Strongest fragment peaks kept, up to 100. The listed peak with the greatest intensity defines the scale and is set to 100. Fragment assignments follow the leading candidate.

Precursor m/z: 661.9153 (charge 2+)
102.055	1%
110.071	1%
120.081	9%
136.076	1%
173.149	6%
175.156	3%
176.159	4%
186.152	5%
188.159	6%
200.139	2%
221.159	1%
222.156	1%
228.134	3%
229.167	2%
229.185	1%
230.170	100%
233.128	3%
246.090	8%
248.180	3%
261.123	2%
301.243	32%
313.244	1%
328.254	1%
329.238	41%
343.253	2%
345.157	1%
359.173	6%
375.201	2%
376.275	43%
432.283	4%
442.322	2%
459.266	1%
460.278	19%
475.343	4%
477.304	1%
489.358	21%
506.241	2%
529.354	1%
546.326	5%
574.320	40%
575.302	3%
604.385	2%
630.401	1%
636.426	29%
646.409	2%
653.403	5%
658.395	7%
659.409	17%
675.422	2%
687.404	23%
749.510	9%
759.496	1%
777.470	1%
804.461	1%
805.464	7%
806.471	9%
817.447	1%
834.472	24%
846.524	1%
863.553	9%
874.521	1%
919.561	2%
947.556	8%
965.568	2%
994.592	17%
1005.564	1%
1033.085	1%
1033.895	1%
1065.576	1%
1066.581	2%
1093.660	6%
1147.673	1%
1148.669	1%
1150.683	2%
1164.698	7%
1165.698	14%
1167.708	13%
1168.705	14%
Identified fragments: 230.170 [cleaved tag], 376.275 [y1], 329.238 [b1], 574.320 [b3], 301.243 [a1], 636.426 [y3], 834.472 [b5], 687.404 [b4], 489.358 [y2], 460.278 [b2], 994.592 [y6], 659.409 [a4], 863.553 [y5], 120.081 [F immonium], 749.510 [y4], 246.090 [internal-MN], 947.556 [b6], 359.173 [internal-MNI], 546.326 [a3], 653.403 [precursor-NH3++], 432.283 [y5++], 228.134 [internal-NI], 919.561 [a6], 200.139 [internal-NI-CO], 375.201 [internal-NIF], 506.241 [internal-MNIF], 846.524 [y5-NH3], 817.447 [b5-NH3]
Candidate sequences:
* [TMT6plex]-VMNIFLK[TMT6plex]: confident, 99%
Modifications: a TMT 6/10/11-plex tag on the N-terminus and a TMT 6/10/11-plex tag on K7 | Molecular formula: C57[13C]8H109N11[15N]2O13S | Calculated monoisotopic mass: 1321.8198 Da | Explained intensity: 75% | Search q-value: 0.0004
Probably co-isolated: [TMT6plex]-LVSEFPYIEAEVK[TMT6plex], charge 3, m/z 661.38; its peaks: 442.322 [b2], 475.343 [y2], 529.354 [b3], 604.385 [y3], 658.395 [b4], 675.422 [y4], 804.461 [y5], 805.464 [b5], 1065.576 [b7]

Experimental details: Source species: Mus musculus. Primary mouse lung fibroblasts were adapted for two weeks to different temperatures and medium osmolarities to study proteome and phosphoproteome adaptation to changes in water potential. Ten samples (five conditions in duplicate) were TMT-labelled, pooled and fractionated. Recorded for this sample: material: primary lung fibroblasts; tmt channels: control, hypoosmotic, hyperosmotic, low temperature, high temperature (duplicates) mixed in one run. The peptides result from digestion with trypsin. Setup: Q Exactive, HCD.